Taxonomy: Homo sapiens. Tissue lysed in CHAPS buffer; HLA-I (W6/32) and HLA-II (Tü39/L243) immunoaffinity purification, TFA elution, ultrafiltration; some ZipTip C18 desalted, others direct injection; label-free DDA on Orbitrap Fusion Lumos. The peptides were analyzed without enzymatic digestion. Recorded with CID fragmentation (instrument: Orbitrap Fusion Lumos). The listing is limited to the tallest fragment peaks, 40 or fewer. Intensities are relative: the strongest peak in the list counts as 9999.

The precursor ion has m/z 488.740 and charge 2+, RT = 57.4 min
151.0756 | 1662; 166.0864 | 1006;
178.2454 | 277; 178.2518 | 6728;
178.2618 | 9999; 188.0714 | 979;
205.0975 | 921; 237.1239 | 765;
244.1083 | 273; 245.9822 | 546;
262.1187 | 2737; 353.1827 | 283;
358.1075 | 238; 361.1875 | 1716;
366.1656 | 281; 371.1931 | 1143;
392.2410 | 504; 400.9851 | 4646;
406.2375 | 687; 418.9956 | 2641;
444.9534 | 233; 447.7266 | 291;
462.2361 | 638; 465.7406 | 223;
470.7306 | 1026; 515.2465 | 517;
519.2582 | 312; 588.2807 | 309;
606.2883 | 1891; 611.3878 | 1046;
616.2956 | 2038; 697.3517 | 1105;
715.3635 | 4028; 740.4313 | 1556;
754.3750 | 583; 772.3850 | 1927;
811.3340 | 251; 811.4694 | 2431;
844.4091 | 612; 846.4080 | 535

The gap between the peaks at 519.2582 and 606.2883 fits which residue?
Gap: 87.0301 | Match: serine (S) | Residue mass: 87.0320

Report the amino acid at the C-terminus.
W, that is, tryptophan.

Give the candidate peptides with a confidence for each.
EQISGTVGW
Conf.: confident

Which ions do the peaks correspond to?
205.0975  y1
244.1083  y2-H2O
262.1187  y2
353.1827  b3-H2O
361.1875  y3
371.1931  b3
462.2361  y4
515.2465  b5
519.2582  y5
588.2807  y6-H2O
606.2883  y6
616.2956  b6
697.3517  b7-H2O
715.3635  b7
754.3750  b8-H2O
772.3850  b8

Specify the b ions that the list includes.
b3, b5, b6, b7 and b8.

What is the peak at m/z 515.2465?
m/z 515.2465 corresponds to b5, i.e. the first 5 residues (EQISG), charge 1+.

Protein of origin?
Multiple epidermal growth factor-like domains protein 8 (MEGF8, Q7Z7M0), residues 652 to 660.